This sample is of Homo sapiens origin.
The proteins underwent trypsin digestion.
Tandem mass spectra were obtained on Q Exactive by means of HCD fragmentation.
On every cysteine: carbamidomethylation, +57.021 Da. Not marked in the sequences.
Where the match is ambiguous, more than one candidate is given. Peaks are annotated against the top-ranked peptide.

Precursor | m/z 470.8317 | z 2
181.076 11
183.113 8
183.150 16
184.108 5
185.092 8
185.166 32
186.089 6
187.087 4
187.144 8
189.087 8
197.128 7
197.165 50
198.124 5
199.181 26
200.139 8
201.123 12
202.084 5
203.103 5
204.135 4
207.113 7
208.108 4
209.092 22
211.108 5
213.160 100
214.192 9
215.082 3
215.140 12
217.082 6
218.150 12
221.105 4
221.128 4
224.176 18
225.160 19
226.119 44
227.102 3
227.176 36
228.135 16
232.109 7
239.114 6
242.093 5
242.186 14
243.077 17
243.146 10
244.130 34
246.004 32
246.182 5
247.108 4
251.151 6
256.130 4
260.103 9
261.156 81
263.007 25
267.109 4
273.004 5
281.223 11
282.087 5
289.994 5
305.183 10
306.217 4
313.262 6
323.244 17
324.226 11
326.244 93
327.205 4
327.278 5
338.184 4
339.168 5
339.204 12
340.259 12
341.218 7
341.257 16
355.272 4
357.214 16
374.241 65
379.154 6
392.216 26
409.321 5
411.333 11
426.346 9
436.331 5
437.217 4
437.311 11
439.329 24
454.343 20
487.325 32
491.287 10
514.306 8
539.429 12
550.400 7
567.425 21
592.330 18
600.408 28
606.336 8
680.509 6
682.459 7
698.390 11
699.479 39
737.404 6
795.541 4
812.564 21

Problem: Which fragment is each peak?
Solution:
m/z 261.156: y2 +NK
m/z 374.241: y3 +L
m/z 487.325: y4 +I
m/z 600.408: y5 +L
m/z 699.479: y6 +V
m/z 812.564: y7 +L
m/z 242.186: b2 +KL
m/z 341.257: b3 +V
m/z 454.343: b4 +L
m/z 567.425: b5 +I
m/z 680.509: b6 +L
m/z 243.146: y2-H2O
m/z 244.130: y2-NH3
m/z 357.214: y3-NH3
m/z 682.459: y6-NH3
m/z 795.541: y7-NH3
m/z 224.176: b2-H2O
m/z 225.160: b2-NH3
m/z 323.244: b3-H2O
m/z 324.226: b3-NH3
m/z 436.331: b4-H2O
m/z 437.311: b4-NH3
m/z 550.400: b5-NH3
m/z 214.192: a2
m/z 313.262: a3
m/z 426.346: a4
m/z 539.429: a5
m/z 326.244: int(LVL)
m/z 340.259: int(LIL)
m/z 341.218: int(ILN)
m/z 439.329: int(LVLI)

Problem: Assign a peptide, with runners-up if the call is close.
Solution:
1. KLVLILNK | 0.99

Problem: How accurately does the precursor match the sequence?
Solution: +0.8 ppm, based on a calculated m/z of 470.8313.